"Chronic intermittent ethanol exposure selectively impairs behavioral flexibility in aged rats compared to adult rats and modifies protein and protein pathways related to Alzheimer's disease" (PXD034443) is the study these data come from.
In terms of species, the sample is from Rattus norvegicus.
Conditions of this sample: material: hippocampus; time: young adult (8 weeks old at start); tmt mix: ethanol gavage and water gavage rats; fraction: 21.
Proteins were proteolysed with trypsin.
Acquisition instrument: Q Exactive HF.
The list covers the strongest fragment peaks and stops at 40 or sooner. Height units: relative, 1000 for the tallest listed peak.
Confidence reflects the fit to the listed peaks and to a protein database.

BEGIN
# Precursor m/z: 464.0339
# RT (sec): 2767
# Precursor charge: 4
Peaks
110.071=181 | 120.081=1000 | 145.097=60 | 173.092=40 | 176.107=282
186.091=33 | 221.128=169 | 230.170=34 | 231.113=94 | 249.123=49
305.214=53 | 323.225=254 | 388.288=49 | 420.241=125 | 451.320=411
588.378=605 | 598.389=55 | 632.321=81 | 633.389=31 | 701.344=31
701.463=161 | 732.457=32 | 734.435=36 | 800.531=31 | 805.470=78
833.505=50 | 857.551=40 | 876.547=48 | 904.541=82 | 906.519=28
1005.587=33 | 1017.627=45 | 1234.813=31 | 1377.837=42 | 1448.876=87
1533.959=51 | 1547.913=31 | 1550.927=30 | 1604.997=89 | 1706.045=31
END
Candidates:
#1 (tmtpro)-FTATASLGVIHK(tmtpro) | 90%
Modifications: a TMTpro tag on the N-terminus and a TMTpro tag on K12 | Chemical formula: C73[13C]14H143N17[15N]4O22 | Backbone bonds with an ion: 5 of 11 | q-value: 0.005 | Measured neutral mass: 1852.106 Da
Peak identities:
- imm. H, 110.071
- imm. F, 120.081
- TA-28 internal, 145.097
- TA internal, 173.092
- whole tag, 305.214
- y(1), 451.320
- y(2), 588.378
- y(3), 701.463
- y(4), 800.531
- y(5), 857.551